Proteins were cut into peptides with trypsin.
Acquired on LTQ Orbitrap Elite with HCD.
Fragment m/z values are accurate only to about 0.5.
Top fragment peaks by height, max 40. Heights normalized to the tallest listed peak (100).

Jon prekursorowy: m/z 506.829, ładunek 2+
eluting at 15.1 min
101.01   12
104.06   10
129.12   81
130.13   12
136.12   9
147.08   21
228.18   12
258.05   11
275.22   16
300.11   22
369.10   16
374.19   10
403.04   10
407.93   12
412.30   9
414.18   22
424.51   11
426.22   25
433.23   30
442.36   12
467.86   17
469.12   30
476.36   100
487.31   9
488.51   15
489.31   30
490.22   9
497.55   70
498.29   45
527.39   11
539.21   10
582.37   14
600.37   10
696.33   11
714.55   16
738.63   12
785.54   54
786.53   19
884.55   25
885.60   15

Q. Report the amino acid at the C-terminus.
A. K (lysine).

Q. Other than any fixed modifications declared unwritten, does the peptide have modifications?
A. The answer is no.

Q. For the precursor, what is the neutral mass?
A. 1011.643 Da, which is the difference m/z − 1.00728 multiplied by 2.

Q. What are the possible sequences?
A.
- KVAGGLLVQK - 99%

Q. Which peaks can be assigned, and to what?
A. 129.12 (y(1)-H2O), 497.55 (p-H2O 2+), 785.54 (y(8)), 884.55 (y(9)), 147.08 (y(1)), 786.53 (y(8) isotope), 714.55 (y(7)), 275.22 (y(2)), 885.60 (y(9) isotope), 738.63 (b(8)), 228.18 (b(2)), 374.19 (y(3)), 600.37 (y(5)), 487.31 (y(4))

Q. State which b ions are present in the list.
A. b2 and b8.

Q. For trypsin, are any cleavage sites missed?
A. 1, located after K1.

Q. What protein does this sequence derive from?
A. Bifunctional purine biosynthesis protein PurH (purH, B8I490, Ruminiclostridium cellulolyticum), residues 369 to 378.